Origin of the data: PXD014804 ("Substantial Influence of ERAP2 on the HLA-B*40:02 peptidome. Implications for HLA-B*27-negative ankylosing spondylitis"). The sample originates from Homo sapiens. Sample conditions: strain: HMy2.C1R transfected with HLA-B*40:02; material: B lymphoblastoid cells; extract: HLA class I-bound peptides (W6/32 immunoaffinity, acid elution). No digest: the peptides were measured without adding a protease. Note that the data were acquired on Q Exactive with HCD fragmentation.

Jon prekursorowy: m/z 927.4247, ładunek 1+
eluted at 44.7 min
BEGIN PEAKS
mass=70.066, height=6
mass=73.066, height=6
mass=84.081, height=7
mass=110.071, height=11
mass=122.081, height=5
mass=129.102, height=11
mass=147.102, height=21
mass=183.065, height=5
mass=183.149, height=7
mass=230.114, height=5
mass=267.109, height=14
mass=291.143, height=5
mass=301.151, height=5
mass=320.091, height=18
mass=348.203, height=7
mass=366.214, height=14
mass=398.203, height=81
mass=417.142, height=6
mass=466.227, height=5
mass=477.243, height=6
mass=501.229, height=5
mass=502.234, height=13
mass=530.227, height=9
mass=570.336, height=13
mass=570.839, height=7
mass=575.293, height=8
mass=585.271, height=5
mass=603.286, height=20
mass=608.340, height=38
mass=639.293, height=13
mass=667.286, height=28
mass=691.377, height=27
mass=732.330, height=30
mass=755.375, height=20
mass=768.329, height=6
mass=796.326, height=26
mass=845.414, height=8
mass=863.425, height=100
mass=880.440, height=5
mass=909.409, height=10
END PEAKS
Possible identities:
1. GDM[+15.9949]PIHEL, probability 99%
Formula: C39H62N10O14S | Precursor mass error: +0.7 ppm | Explained intensity: 76% | Bonds covered: 6 of 7 | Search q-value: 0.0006 | Protein: Mesoderm induction early response protein 1 (MIER1, Q8N108) | Location: 62-69 | Species: Homo sapiens | Measured neutral mass: 926.417 Da | Order not fixed by the main ion series: G1-D2
Assignments:
imm. P 70.066
imm. H 110.071
b3 320.091
int. PIH 348.203
y3 398.203
b4 417.142
b5-CH4SO 466.227
int. PIHE 477.243
a5 502.234
b5 530.227
b6-CH4SO 603.286
y5 608.340
a6 639.293
b6 667.286
y6-CH4SO 691.377
b7-CH4SO 732.330
y6 755.375
a7 768.329
b7 796.326
prec-CH4SO 863.425
prec-H2O 909.409